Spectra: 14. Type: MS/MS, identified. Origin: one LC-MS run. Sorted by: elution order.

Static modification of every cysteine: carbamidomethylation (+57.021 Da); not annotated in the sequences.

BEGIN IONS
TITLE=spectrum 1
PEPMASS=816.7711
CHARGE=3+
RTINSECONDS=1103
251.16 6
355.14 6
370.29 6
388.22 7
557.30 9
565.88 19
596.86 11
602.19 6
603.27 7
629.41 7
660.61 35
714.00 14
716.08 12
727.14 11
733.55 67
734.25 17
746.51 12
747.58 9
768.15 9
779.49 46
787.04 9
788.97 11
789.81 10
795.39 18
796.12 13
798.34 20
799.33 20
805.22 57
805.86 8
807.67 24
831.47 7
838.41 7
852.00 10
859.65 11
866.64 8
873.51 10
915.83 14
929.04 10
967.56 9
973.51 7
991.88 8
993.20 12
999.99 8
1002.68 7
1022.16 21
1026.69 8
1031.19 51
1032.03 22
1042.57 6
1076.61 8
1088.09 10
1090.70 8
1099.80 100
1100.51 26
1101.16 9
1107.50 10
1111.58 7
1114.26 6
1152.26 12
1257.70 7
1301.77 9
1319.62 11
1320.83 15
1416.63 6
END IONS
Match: IHHGAIEDKQPEAYLTAADLKK
Confidence: 99%
Next best: n/a
What each peak is:
m/z 251.16: b2
m/z 557.30: y5-NH3
m/z 602.19: b16(3+)
m/z 629.41: b6
m/z 660.61: y12(2+)
m/z 714.00: b13(2+)
m/z 733.55: y20(3+)
m/z 746.51: y7
m/z 768.15: b21(3+)
m/z 779.49: y21(3+) or y14-H2O(2+)
m/z 795.39: b14(2+)
m/z 852.00: b15(2+)
m/z 859.65: y8
m/z 873.51: b8
m/z 929.04: b17-H2O(2+)
m/z 1002.68: y18(2+)
m/z 1031.19: y19(2+) or b19(2+)
m/z 1076.61: y10-NH3
m/z 1090.70: y20-H2O(2+)
m/z 1099.80: y20(2+)
m/z 1111.58: b10-H2O
m/z 1319.62: y12

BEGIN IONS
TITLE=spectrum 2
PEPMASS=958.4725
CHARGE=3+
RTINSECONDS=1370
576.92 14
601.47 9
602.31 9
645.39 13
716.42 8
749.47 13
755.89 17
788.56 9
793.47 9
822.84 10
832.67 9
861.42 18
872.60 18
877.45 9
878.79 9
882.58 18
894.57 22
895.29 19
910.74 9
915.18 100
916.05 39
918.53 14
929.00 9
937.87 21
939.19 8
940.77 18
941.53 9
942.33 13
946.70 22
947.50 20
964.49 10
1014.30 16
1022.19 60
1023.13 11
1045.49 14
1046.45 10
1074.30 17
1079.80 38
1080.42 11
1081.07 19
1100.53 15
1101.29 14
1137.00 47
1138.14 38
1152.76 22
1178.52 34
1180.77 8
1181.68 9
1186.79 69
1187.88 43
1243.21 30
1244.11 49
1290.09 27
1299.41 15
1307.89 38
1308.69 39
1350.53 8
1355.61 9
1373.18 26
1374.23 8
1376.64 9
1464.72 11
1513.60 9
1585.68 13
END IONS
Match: KMEIVDDDVPSFHAHGYQEKVSSVR
Confidence: 99%
Next best: n/a
What each peak is:
m/z 601.47: b5
m/z 716.42: b6
m/z 915.18: y16(2+)
m/z 946.70: b8
m/z 1022.19: y18(2+)
m/z 1079.80: y19(2+)
m/z 1137.00: y20(2+)
m/z 1152.76: y10
m/z 1186.79: y21(2+)
m/z 1243.21: y22(2+)
m/z 1290.09: y11
m/z 1307.89: y23(2+)
m/z 1350.53: b24(2+)

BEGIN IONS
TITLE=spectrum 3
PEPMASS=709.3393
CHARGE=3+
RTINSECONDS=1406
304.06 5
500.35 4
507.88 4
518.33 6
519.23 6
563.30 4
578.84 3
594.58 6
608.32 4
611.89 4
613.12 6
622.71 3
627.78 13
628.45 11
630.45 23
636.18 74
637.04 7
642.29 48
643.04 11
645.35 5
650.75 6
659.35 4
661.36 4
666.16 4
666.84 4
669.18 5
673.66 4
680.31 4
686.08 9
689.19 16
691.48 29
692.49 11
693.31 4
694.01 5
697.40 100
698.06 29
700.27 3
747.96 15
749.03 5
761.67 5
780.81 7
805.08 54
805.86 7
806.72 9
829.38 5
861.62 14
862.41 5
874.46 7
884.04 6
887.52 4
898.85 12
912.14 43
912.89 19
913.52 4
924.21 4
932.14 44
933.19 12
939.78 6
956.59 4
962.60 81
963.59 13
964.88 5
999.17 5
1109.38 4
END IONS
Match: AMTTLNIQYGDSARQDDAR
Confidence: 90%
Next best: n/a
What each peak is:
m/z 304.06: b3
m/z 500.35: b5-H2O
m/z 518.33: b5
m/z 627.78: y11(2+)
m/z 642.29: y17(3+)
m/z 686.08: y18(3+)
m/z 691.48: y12(2+)
m/z 747.96: y13(2+)
m/z 805.08: y14(2+)
m/z 861.62: y15(2+)
m/z 912.14: y16(2+)
m/z 932.14: b17-H2O(2+)
m/z 962.60: y17(2+)

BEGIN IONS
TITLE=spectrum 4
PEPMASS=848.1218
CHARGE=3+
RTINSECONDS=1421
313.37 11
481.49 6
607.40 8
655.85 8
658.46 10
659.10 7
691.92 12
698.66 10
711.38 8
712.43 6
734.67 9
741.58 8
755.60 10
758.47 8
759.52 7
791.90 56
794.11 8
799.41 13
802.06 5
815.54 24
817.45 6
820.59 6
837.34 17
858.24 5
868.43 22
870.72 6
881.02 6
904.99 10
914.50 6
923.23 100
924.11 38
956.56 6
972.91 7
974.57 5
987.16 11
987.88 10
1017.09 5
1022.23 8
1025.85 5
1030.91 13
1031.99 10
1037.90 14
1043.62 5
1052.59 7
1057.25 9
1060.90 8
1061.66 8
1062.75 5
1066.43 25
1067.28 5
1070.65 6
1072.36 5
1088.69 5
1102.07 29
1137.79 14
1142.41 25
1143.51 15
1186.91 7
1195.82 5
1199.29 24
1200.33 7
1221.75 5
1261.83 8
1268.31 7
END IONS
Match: VAVAAASKPHVEIRQDGDQFYIK
Confidence: 99%
Next best: n/a
What each peak is:
m/z 313.37: a4
m/z 691.92: y11(2+)
m/z 698.66: y5 or b8
m/z 791.90: y21(3+)
m/z 815.54: y22(3+)
m/z 837.34: b16(2+)
m/z 870.72: y7
m/z 923.23: y15(2+) or b18(2+)
m/z 987.16: y16(2+) or b19(2+)
m/z 1030.91: y17(2+)
m/z 1057.25: y18-H2O(2+)
m/z 1060.90: b20(2+)
m/z 1066.43: y18(2+)
m/z 1142.41: b21(2+)
m/z 1186.91: y21(2+)

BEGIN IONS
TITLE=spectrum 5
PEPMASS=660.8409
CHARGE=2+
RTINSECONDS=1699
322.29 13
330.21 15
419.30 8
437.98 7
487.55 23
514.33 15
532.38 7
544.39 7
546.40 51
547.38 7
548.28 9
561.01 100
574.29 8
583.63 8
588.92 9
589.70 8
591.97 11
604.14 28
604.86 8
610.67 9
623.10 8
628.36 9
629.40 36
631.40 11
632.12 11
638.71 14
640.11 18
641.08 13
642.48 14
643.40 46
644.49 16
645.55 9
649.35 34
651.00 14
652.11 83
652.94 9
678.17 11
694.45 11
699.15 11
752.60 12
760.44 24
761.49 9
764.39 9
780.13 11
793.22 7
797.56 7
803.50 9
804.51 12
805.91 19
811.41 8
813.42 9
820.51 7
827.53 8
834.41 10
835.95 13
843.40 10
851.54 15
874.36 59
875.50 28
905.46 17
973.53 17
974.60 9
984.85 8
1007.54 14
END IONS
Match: LSFVNVDSHFR
Confidence: 99%
Next best: n/a
What each peak is:
m/z 322.29: y2
m/z 330.21: b3-H2O
m/z 419.30: a4
m/z 437.98: y7(2+)
m/z 487.55: y8(2+)
m/z 544.39: b5-NH3
m/z 546.40: y4
m/z 547.38: y4 isotope
m/z 561.01: y9(2+)
m/z 642.48: b6-H2O
m/z 652.11: prec-H2O(2+)
m/z 760.44: y6
m/z 761.49: y6 isotope
m/z 874.36: y7
m/z 875.50: y7 isotope
m/z 973.53: y8
m/z 974.60: y8 isotope

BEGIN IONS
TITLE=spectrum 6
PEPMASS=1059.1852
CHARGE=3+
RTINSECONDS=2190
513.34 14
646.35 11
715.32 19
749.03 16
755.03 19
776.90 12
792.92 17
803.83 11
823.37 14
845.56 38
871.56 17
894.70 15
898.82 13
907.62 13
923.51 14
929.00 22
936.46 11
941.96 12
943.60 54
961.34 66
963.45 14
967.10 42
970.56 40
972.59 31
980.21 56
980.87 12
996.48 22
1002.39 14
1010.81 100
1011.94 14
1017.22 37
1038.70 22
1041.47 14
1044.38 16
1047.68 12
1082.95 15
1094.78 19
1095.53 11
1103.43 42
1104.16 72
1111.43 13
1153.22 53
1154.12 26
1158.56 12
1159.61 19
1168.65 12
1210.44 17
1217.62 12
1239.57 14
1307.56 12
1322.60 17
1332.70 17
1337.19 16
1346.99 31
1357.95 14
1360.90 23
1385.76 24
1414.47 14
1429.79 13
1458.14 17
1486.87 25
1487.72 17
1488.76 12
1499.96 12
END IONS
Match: FLSHCLLVTLACHHPGDFTPAMHASLDK
Confidence: 90%
Next best: n/a
What each peak is:
m/z 776.90: b13(2+)
m/z 845.56: b14(2+)
m/z 871.56: b7
m/z 943.60: y25(3+)
m/z 961.34: y17(2+)
m/z 970.56: b8
m/z 972.59: b26(3+) or y26(3+)
m/z 980.21: b17(2+)
m/z 996.48: y18(2+)
m/z 1010.81: b27(3+)
m/z 1103.43: y20(2+)
m/z 1217.62: y11
m/z 1322.60: b23(2+)
m/z 1332.70: y12
m/z 1357.95: b24(2+)
m/z 1458.14: b26(2+) or y26(2+)
m/z 1486.87: y14
m/z 1487.72: y14 isotope

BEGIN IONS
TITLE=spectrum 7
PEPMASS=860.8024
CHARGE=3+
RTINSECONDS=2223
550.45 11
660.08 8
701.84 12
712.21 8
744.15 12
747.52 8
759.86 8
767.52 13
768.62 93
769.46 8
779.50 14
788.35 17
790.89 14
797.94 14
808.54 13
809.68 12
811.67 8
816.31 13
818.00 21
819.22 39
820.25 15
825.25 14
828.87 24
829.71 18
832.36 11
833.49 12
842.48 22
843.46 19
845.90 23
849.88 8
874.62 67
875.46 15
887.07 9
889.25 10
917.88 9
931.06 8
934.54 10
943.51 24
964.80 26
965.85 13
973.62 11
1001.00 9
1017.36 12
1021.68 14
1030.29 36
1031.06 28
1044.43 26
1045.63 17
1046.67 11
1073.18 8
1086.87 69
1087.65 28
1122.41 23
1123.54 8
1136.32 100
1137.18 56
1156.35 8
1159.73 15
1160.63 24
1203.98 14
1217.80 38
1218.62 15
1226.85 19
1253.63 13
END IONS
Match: IRASNTGAGDRFSSDVLPTLLVYK
Confidence: 99%
Next best: n/a
What each peak is:
m/z 550.45: b11(2+)
m/z 747.52: y21(3+)
m/z 768.62: b15(2+)
m/z 818.00: b16(2+)
m/z 819.22: y14(2+)
m/z 833.49: y7
m/z 874.62: b17(2+)
m/z 943.51: b10
m/z 973.62: b19(2+)
m/z 1030.29: b20(2+)
m/z 1086.87: b21(2+)
m/z 1136.32: b22(2+)
m/z 1156.35: y22(2+)
m/z 1160.63: y10
m/z 1217.80: b23(2+)

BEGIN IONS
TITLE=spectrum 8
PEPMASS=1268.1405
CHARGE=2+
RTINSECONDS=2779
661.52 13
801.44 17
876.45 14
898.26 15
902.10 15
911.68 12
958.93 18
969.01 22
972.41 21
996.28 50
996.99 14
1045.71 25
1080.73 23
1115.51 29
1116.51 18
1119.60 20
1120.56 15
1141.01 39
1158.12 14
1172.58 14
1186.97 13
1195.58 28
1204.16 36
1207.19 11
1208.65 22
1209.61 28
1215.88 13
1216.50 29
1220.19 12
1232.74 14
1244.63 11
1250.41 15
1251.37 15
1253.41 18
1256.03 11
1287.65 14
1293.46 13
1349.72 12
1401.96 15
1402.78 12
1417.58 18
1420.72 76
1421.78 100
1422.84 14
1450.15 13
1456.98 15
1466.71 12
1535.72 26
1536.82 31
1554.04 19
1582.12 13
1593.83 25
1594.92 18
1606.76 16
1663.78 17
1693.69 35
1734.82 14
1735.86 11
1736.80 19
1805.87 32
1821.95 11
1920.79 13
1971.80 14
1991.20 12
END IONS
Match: GAGLFVGQAGAADPDKFQGMISELR
Confidence: 90%
Next best: n/a
What each peak is:
m/z 801.44: b9
m/z 996.28: y19(2+)
m/z 1045.71: y20(2+)
m/z 1115.51: b13
m/z 1116.51: b13 isotope
m/z 1195.58: b14-NH3
m/z 1204.16: y23(2+)
m/z 1208.65: y10
m/z 1420.72: y12
m/z 1535.72: y13
m/z 1606.76: y14
m/z 1734.82: y16
m/z 1735.86: y16 isotope
m/z 1805.87: y17

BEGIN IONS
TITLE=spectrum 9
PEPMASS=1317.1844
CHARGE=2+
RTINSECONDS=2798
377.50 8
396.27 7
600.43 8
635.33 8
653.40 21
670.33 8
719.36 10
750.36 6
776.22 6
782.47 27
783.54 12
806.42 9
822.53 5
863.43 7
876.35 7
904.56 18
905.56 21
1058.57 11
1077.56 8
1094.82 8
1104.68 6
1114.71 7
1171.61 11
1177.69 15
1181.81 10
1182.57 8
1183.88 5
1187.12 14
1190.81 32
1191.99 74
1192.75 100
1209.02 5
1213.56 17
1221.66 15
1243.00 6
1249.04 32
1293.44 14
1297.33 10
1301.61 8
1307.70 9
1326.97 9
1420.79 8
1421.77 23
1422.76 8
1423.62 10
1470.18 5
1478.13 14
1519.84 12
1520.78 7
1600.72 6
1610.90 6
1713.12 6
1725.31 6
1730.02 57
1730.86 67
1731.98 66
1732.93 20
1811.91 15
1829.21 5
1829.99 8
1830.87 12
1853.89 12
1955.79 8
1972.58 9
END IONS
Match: HNPGGPSSAVPLVLSYFQGPEAGPVR
Confidence: 90%
Next best: n/a
What each peak is:
m/z 782.47: y8
m/z 783.54: y8 isotope
m/z 876.35: a10
m/z 904.56: b10
m/z 1191.99: y24(2+)
m/z 1213.56: b13
m/z 1249.04: y25(2+)
m/z 1307.70: y12
m/z 1420.79: y13
m/z 1519.84: y14
m/z 1520.78: y14 isotope
m/z 1730.02: y16
m/z 1730.86: y16 isotope
m/z 1811.91: y17-NH3
m/z 1829.21: y17

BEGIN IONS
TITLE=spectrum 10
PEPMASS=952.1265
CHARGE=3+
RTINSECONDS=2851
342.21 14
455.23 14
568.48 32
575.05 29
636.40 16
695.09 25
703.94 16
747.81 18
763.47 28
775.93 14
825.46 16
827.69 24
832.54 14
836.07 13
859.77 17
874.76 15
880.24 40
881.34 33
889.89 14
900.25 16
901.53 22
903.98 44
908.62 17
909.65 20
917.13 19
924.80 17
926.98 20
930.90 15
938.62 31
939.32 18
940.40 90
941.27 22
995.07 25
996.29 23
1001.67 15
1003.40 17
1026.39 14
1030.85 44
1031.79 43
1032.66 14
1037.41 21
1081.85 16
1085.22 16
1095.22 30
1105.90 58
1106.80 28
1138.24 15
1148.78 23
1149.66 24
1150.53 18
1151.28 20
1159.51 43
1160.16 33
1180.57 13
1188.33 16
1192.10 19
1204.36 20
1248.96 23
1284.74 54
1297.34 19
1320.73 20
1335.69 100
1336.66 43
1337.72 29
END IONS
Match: ESASYQEALARLEEEGQSLKEEMAR
Confidence: 90%
Next best: n/a
What each peak is:
m/z 575.05: y10(2+)
m/z 703.94: y12(2+)
m/z 763.47: y6
m/z 827.69: y21(3+)
m/z 880.24: y23(3+)
m/z 938.62: y16(2+)
m/z 995.07: y17(2+)
m/z 1030.85: y18(2+)
m/z 1095.22: y19(2+)
m/z 1148.78: y10
m/z 1159.51: y20(2+)

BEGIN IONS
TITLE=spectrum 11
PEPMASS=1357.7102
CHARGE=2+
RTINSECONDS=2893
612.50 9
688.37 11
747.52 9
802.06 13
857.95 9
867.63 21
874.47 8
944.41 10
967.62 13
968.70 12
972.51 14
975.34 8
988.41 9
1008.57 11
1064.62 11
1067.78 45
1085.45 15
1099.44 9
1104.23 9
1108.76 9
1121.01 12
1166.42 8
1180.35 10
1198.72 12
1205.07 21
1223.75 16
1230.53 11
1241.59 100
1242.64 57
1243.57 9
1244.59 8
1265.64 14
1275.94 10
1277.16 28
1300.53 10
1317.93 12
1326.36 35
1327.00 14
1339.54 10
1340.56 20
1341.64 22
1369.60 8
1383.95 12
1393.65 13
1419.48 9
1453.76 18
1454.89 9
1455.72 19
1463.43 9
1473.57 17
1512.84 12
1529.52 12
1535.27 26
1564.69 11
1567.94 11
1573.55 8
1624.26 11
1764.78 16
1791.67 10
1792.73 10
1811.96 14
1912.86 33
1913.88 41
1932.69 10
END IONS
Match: GGCEAIVDTGTSLLVGPVDEVKELQK
Confidence: 90%
Next best: n/a
What each peak is:
m/z 802.06: b8
m/z 988.41: y8
m/z 1166.42: y10-H2O
m/z 1241.59: y11
m/z 1242.64: y11 isotope
m/z 1300.53: y24(2+)
m/z 1340.56: y12
m/z 1453.76: y13
m/z 1454.89: y13 isotope
m/z 1455.72: b15-H2O
m/z 1473.57: b15
m/z 1811.96: y17
m/z 1912.86: y18
m/z 1913.88: y18 isotope

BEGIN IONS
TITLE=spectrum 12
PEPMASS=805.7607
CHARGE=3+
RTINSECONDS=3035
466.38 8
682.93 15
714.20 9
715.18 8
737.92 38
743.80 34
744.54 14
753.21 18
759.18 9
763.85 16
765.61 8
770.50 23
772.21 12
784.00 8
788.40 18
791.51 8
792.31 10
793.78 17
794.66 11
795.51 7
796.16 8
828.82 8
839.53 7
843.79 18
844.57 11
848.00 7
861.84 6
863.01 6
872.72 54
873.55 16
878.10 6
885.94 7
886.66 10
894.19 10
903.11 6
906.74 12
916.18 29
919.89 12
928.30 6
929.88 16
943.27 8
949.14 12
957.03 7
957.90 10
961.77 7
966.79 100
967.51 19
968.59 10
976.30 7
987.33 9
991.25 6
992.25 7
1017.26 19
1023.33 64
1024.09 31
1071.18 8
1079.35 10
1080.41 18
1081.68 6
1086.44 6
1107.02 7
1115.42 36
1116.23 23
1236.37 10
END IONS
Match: SVAILTSGVTAGAAEEFTYIMKR
Confidence: 90%
Next best: n/a
What each peak is:
m/z 466.38: b5-H2O
m/z 743.80: y13(2+) or y21(3+)
m/z 843.79: y15(2+)
m/z 872.72: y16(2+)
m/z 916.18: y17(2+)
m/z 966.79: y18(2+)
m/z 1023.33: y19(2+)
m/z 1115.42: y21(2+)

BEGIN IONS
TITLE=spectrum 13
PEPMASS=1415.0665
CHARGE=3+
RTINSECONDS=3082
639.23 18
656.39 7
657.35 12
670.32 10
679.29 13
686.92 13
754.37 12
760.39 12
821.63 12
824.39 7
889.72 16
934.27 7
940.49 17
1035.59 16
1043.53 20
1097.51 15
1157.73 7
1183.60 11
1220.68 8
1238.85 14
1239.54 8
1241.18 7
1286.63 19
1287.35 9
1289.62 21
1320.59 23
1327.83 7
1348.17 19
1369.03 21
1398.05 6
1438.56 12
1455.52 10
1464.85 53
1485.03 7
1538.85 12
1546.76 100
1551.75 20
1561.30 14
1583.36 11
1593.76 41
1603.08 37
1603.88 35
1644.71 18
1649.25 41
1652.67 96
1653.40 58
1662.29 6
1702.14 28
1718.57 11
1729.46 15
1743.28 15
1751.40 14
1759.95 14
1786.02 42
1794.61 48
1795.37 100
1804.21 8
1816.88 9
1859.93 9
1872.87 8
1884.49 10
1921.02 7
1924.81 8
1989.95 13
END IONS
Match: VSVEQIANVVLYSSDYYVKPVASEETQEKVQPNSTLTK
Confidence: 90%
Next best: n/a
What each peak is:
m/z 656.39: b6
m/z 686.92: y12(2+)
m/z 760.39: y7
m/z 824.39: b8-NH3
m/z 940.49: b9
m/z 1043.53: y19(2+)
m/z 1238.85: y22(2+)
m/z 1464.85: y26(2+)
m/z 1593.76: y28-H2O(2+)
m/z 1603.08: y28(2+) or y14
m/z 1652.67: y29(2+)
m/z 1702.14: y30(2+)
m/z 1794.61: y32(2+)
m/z 1872.87: y17-NH3
m/z 1989.95: b36-NH3(2+) or b36-H2O(2+)

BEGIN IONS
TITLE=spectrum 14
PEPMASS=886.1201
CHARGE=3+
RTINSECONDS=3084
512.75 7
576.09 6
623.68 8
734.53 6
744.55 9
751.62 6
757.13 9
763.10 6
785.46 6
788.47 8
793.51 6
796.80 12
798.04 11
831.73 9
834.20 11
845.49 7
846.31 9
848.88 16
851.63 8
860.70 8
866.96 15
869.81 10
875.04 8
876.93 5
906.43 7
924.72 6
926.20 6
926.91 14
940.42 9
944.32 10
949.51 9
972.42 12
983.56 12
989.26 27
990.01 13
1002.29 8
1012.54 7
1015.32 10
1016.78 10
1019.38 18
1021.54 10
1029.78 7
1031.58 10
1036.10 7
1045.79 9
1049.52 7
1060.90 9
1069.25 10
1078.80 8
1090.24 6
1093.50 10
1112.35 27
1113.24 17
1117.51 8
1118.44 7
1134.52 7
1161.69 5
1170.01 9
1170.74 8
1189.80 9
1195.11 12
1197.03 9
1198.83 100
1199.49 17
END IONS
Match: LFGDSCPVTLSSFLTPERLPYEK
Confidence: 90%
Next best: n/a
What each peak is:
m/z 763.10: b14(2+)
m/z 788.47: y6-NH3
m/z 940.42: y16(2+)
m/z 989.26: y17(2+)
m/z 1031.58: y8
m/z 1069.25: y18(2+)
m/z 1170.01: y20(2+)
m/z 1198.83: y21(2+)

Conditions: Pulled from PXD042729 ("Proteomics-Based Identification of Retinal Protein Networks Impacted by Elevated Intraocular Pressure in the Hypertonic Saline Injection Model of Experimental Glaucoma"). The sample under study is from Rattus norvegicus. Proteolytic enzyme: trypsin. Measurements were performed with LTQ Orbitrap Velos as the instrument. Fragment masses are of low resolution, good to about 0.5 m/z.